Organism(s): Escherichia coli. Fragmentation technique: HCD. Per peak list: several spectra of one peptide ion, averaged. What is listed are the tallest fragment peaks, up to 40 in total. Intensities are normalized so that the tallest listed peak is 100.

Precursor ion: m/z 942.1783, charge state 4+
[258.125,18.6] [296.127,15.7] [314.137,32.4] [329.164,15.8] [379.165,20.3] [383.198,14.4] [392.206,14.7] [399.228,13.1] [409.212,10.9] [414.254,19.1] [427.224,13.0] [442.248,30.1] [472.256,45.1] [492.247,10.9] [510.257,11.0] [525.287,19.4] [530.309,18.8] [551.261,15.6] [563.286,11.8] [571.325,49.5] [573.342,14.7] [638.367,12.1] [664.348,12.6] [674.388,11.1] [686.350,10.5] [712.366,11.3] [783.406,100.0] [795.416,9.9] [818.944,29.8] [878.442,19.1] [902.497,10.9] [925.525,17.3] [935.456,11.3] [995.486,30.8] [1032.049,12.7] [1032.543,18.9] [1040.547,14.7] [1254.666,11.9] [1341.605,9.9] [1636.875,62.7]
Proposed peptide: TYNIAWWGNN[+0.9840]YYDVNELGHISVC[+57.0215]PDPDVPEAR (0.30) / TYNIAWWGN[+0.9840]NYYDVNELGHISVC[+57.0215]PDPDVPEAR (0.30) / TYNIAWWGNNYYDVN[+0.9840]ELGHISVC[+57.0215]PDPDVPEAR (0.25)
The doubt is over which residue is modified.
From protein: Biosynthetic arginine decarboxylase (speA, P21170)
Location: 38-69
Peak assignments (first sequence):
[258.125,18.6](unassigned) [296.127,15.7](unassigned) [314.137,32.4](unassigned) [329.164,15.8](unassigned) [379.165,20.3](b3) [383.198,14.4](y7-H2O++) [392.206,14.7](y7++) [399.228,13.1](unassigned) [409.212,10.9](int. PDVP) [414.254,19.1](unassigned) [427.224,13.0](unassigned) [442.248,30.1](unassigned) [472.256,45.1](y4) [492.247,10.9](b4) [510.257,11.0](unassigned) [525.287,19.4](unassigned) [530.309,18.8](unassigned) [551.261,15.6](unassigned) [563.286,11.8](b5) [571.325,49.5](y5) [573.342,14.7](unassigned) [638.367,12.1](unassigned) [664.348,12.6](unassigned) [674.388,11.1](unassigned) [686.350,10.5](y6) [712.366,11.3](unassigned) [783.406,100.0](y7) [795.416,9.9](unassigned) [818.944,29.8](unassigned) [878.442,19.1](unassigned) [902.497,10.9](unassigned) [925.525,17.3](unassigned) [935.456,11.3](b7) [995.486,30.8](y9) [1032.049,12.7](unassigned) [1032.543,18.9](unassigned) [1040.547,14.7](unassigned) [1254.666,11.9](unassigned) [1341.605,9.9](y12) [1636.875,62.7](unassigned)